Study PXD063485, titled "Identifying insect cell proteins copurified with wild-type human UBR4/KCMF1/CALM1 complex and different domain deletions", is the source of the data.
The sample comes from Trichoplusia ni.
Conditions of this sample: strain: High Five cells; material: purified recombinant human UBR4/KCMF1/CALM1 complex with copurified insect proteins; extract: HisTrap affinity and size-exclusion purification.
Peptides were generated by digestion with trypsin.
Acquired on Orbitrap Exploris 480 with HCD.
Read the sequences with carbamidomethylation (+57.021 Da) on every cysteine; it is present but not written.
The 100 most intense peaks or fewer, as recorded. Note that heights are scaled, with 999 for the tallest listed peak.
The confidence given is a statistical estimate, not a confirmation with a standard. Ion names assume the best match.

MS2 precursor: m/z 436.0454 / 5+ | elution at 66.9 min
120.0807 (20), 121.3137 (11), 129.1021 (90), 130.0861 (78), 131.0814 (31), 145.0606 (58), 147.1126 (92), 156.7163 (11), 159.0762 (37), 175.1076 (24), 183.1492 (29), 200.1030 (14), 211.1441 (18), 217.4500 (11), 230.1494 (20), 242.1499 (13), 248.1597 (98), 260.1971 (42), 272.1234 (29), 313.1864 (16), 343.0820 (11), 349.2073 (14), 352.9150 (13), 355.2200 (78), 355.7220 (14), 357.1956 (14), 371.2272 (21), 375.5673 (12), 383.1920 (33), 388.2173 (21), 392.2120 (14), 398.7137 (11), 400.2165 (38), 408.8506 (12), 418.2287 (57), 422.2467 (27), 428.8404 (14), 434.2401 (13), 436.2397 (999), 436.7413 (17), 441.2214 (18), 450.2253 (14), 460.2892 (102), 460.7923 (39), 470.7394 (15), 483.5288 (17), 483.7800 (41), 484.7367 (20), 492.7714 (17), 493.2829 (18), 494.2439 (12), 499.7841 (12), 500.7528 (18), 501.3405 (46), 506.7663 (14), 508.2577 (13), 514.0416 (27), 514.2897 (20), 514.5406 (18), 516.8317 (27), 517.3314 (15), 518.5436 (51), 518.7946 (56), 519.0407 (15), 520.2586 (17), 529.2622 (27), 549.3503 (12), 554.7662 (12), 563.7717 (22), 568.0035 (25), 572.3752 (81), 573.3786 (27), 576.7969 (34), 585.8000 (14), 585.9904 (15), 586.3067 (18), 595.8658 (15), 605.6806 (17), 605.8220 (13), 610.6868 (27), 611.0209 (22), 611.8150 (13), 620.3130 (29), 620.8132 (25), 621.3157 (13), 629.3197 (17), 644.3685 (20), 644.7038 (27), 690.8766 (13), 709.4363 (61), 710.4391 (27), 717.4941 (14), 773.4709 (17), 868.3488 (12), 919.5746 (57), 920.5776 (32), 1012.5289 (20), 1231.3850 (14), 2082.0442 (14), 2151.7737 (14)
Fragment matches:
147.11,y1
260.20,y2
501.34,y4
572.38,y5
709.44,y6
355.22,y6++
919.57,y8
460.29,y8++
516.83,y9++
595.87,y11++
568.00,y15+++
610.69,y16+++
644.37,y17+++
145.06,b2
629.32,b12++
129.10,y1-H2O
130.09,y1-NH3
371.23,y3-NH3
484.74,b9-H2O++
563.77,b11-H2O++
620.31,b12-H2O++
313.19,internal ALQ
120.08,imm F
355.72,y6++ 13C
460.79,y8++ 13C
517.33,y9++ 13C
573.38,y5 13C
611.02,y16+++ 13C
620.81,b12-H2O++ 13C
621.32,b12-H2O++ 13C2
644.70,y17+++ 13C
710.44,y6 13C
920.58,y8 13C
Best candidate: SGTTQFRAHSALPLHALQLK (99%)
Chemical formula: C97H158N30O27
Mass error: -0.3 ppm
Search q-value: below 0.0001
Precursor neutral mass: 2175.191 Da